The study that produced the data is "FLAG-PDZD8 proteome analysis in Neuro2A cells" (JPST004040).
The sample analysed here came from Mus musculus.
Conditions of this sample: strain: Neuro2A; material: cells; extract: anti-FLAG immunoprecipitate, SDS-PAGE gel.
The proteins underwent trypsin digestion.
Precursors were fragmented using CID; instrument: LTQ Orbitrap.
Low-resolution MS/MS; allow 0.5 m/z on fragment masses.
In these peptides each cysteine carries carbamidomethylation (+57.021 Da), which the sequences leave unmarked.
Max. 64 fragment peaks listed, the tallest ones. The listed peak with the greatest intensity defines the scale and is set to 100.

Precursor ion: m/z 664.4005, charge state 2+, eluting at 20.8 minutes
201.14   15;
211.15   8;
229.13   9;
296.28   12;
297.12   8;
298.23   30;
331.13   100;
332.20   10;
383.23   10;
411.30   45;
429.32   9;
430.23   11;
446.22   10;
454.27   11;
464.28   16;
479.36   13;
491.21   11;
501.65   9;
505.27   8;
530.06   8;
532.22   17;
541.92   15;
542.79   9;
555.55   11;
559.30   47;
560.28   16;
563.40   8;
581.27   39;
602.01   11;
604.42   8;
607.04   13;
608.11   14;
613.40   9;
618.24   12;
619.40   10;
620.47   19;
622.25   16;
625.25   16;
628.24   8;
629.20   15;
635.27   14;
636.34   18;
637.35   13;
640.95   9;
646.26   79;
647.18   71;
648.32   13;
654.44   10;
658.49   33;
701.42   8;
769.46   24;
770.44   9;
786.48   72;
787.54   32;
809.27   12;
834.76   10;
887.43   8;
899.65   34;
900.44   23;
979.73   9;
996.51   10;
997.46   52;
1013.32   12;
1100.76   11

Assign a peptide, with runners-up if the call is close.
1) DLSLIKVIDVGR (confidence 99%)

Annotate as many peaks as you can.
y3 +VGR = 331.13 | y4 +D = 446.22 | y5 +I = 559.30 | y6 +V = 658.49 | y7 +K = 786.48 | y8 +I = 899.65 | y11++ +LSL = 607.04 | b2 +DL = 229.13 | b4 +SL = 429.32 | b7 +IKV = 769.46 | b9 +ID = 997.46 | b2-H2O = 211.15 | b3-H2O = 298.23 | b4-H2O = 411.30 | a2 = 201.14 | y5 iso1 = 560.28 | b7 iso1 = 770.44 | y7 iso1 = 787.54

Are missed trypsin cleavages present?
n = 1; after K6.

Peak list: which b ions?
b2, b4, b7 and b9.

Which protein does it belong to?
6-phosphofructo-2-kinase/fructose-2, 6-biphosphatase 3 splice variant 2 (Pfkfb3, A7UAK5), residues 209 to 220.